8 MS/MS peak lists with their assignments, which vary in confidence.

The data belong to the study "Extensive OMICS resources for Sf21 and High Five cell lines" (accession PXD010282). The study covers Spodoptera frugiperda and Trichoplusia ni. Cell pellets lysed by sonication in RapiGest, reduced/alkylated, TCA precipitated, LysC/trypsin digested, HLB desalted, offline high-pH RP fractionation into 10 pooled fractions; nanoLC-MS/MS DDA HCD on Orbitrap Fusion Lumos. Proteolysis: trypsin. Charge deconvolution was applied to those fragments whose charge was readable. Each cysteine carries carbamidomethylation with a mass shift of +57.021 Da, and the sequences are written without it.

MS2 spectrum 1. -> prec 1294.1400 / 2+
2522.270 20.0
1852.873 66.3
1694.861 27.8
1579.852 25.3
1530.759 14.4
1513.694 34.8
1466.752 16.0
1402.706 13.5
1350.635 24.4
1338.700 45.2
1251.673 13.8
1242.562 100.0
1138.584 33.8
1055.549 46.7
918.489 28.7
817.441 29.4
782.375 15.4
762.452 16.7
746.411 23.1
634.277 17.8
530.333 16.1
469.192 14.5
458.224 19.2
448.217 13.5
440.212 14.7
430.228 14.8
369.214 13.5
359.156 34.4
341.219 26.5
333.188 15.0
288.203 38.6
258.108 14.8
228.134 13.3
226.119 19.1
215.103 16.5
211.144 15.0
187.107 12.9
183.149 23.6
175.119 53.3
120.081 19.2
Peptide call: GSVDVQELDLQSLM(ox)HTASELEIR at M+1
Confidence: secure, 99%
Bond coverage: 11 of 22
Assigned peaks: 175.119 -> y1, 226.119 -> b3-H2O, 288.203 -> y2, 359.156 -> b4, 430.228 -> a5, 440.212 -> b5-H2O, 458.224 -> b5, 530.333 -> y4, 746.411 -> y6, 817.441 -> y7, 918.489 -> y8, 1055.549 -> y9, 1138.584 -> y10-CH4SO, 1251.673 -> y11-CH4SO, 1338.700 -> y12-CH4SO, 1402.706 -> y12, 1466.752 -> y13-CH4SO, 1530.759 -> y13, 1579.852 -> y14-CH4SO, 1694.861 -> y15-CH4SO

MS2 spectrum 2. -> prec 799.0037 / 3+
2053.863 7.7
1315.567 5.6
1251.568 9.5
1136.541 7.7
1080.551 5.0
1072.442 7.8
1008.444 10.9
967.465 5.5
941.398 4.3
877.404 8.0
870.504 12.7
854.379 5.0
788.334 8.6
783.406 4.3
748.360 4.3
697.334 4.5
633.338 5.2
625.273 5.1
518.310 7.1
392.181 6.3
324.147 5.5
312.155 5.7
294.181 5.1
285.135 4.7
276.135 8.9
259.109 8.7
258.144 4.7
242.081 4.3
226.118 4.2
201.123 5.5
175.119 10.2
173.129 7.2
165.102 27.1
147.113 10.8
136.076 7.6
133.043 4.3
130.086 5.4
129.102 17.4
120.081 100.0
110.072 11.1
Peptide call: FQDNDEETVDKMEDDM(ox)FLR at M+2
Confidence: probable, 90%
Bond coverage: 6 of 18
Assigned peaks: 120.081 -> imm F, 175.119 -> y1, 259.109 -> b2-NH3, 276.135 -> b2, 518.310 -> y4-CH4SO, 633.338 -> y5-CH4SO, 697.334 -> y5, 748.360 -> y6-CH4SO, 877.404 -> y7-CH4SO, 941.398 -> y7, 1008.444 -> y8-CH4SO, 1072.442 -> y8, 1136.541 -> y9-CH4SO, 1251.568 -> y10-CH4SO, 1315.567 -> y10, 2053.863 -> y17-CH4SO

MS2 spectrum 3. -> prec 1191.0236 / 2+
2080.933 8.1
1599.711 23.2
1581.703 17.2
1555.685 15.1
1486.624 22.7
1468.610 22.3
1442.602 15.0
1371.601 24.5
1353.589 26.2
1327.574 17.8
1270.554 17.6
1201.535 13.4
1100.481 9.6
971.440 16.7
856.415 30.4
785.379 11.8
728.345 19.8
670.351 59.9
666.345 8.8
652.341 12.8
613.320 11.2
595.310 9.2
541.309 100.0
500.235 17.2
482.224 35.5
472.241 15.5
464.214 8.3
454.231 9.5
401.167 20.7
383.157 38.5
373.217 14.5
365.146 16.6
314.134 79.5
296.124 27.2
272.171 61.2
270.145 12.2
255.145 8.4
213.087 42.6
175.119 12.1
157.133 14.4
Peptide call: ALPDTSVLDTS(ph)TEDADEPATPR
Confidence: probable, 90%
Mass error: +0.3 ppm
Bond coverage: 10 of 21
Assigned peaks: 157.133 -> a2, 175.119 -> y1, 213.087 -> int PD, 255.145 -> y2-NH3, 270.145 -> int PAT, 272.171 -> y2, 296.124 -> int PDT-H2O, 314.134 -> int PDT, 373.217 -> y3, 401.167 -> int PDTS, 500.235 -> int PDTSV, 541.309 -> y5, 613.320 -> int PDTSVL, 652.341 -> y6-H2O, 666.345 -> b7-H2O, 670.351 -> y6, 785.379 -> y7, 856.415 -> y8, 971.440 -> y9, 1100.481 -> y10, 1201.535 -> y11, 1270.554 -> y12-H3PO4, 1371.601 -> y13-H3PO4, 1486.624 -> y14-H3PO4, 1599.711 -> y15-H3PO4

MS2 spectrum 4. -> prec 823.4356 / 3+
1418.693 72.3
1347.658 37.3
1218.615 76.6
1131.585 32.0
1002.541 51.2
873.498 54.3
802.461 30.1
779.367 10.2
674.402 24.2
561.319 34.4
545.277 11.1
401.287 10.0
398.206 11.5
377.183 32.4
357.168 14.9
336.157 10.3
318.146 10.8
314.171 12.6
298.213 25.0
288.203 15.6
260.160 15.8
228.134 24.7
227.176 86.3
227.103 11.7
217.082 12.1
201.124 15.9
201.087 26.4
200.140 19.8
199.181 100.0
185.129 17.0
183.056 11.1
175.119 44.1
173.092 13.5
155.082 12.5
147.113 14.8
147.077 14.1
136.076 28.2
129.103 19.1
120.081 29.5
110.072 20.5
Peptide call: FHYVFKILAESEEAQICILR at M+2
Confidence: secure, 99%
Bond coverage: 12 of 19
Assigned peaks: 110.072 -> imm H, 120.081 -> imm F, 136.076 -> imm Y, 173.092 -> int AE-CO, 175.119 -> y1, 185.129 -> int LA, 199.181 -> int IL-CO, 201.087 -> int AE, 217.082 -> int ES, 227.176 -> int IL, 288.203 -> y2, 298.213 -> int ILA, 314.171 -> int LAE, 401.287 -> y3, 561.319 -> y4, 674.402 -> y5, 802.461 -> y6, 873.498 -> y7, 1002.541 -> y8, 1131.585 -> y9, 1218.615 -> y10, 1347.658 -> y11, 1418.693 -> y12

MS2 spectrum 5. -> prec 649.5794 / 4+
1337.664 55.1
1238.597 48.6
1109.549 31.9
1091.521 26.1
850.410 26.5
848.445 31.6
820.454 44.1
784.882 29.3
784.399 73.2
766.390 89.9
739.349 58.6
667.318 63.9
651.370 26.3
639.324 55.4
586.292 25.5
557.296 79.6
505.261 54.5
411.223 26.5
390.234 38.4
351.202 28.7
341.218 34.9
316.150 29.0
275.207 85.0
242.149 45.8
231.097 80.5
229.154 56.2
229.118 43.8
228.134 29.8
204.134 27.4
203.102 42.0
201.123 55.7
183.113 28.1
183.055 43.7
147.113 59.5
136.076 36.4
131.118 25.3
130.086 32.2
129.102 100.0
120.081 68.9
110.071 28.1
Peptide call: IQTDVLNLMTEVENFGGTKN(deam)DKK
Confidence: secure, 98%
Mass error: -0.5 ppm
Bond coverage: 10 of 22
Assigned peaks: 120.081 -> imm F, 129.102 -> y1-H2O, 130.086 -> y1-NH3, 147.113 -> y1, 242.149 -> b2, 275.207 -> y2, 316.150 -> int TDV, 341.218 -> int LNL, 390.234 -> y3, 505.261 -> y4, 557.296 -> b5, 848.445 -> y8, 1109.549 -> y10, 1238.597 -> y11, 1337.664 -> y12

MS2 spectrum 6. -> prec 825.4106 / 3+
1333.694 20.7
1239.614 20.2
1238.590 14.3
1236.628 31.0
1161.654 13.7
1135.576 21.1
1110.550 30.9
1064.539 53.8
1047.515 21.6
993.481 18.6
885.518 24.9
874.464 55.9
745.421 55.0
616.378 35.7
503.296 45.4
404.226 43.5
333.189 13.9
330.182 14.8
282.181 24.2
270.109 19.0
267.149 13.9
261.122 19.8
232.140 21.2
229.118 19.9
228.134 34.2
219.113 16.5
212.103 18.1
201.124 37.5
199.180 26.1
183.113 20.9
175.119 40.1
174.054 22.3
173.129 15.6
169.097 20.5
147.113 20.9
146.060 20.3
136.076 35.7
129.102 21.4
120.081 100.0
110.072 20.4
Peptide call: ASEVSEHLSGLQTAW(kyn)EELVAASR
Confidence: probable, 90%
Mass error: +0.6 ppm
Bond coverage: 11 of 22
Assigned peaks: 110.072 -> imm H, 173.129 -> int LS-CO, 175.119 -> y1, 183.113 -> int LS-H2O, 201.124 -> int LS, 229.118 -> int EV, 270.109 -> b3-H2O, 333.189 -> y3, 404.226 -> y4, 503.296 -> y5, 616.378 -> y6, 745.421 -> y7, 874.464 -> y8, 1047.515 -> y9-NH3, 1064.539 -> y9, 1110.550 -> b11, 1135.576 -> y10, 1236.628 -> y11

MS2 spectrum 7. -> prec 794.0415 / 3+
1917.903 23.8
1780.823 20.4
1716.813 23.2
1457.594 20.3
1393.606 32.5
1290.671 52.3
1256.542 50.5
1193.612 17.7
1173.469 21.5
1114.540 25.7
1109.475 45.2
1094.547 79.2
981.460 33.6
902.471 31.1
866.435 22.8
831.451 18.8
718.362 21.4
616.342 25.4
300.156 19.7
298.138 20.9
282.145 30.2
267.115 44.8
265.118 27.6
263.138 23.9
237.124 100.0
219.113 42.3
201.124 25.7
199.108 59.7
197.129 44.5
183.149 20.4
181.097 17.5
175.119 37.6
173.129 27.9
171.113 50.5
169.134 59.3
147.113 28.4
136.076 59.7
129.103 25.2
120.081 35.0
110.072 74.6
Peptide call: TPTVSNPILHFSCM(ox)DSSIAMR
Confidence: favoured, 75%
Next best: TPTVSNPILHFSCMDSSIAM(ox)R (outside chance, 10%)
Too few site-determining ions to place the modification firmly.
Assigned peaks (best match): 110.072 -> imm H, 120.081 -> imm F, 171.113 -> a2, 175.119 -> y1, 181.097 -> b2-H2O, 199.108 -> b2, 282.145 -> b3-H2O, 300.156 -> b3, 1109.475 -> y10-CH4SO, 1173.469 -> y10, 1256.542 -> y11-CH4SO, 1393.606 -> y12-CH4SO, 1457.594 -> y12, 1716.813 -> y15-CH4SO, 1780.823 -> y15, 1917.903 -> y17-CH4SO

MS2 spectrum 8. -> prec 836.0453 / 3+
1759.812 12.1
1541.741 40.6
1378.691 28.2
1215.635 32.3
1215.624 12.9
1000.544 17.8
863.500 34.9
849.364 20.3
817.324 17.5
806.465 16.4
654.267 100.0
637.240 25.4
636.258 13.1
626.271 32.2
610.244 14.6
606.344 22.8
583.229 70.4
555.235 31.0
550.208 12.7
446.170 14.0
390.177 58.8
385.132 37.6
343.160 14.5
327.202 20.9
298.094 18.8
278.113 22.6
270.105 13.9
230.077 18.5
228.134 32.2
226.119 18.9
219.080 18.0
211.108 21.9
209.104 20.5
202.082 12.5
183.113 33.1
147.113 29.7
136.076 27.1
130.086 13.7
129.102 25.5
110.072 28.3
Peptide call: LNDNSSDSMYYSQGHTVSGTTLK at M+1
Confidence: probable, 90%
Bond coverage: 10 of 22
Assigned peaks: 110.072 -> imm H, 129.102 -> y1-H2O, 130.086 -> y1-NH3, 136.076 -> imm Y, 147.113 -> y1, 211.108 -> b2-NH3, 228.134 -> b2, 343.160 -> b3, 606.344 -> y6, 806.465 -> y8, 1000.544 -> y10, 1215.635 -> y12, 1378.691 -> y13, 1541.741 -> y14, 1759.812 -> y16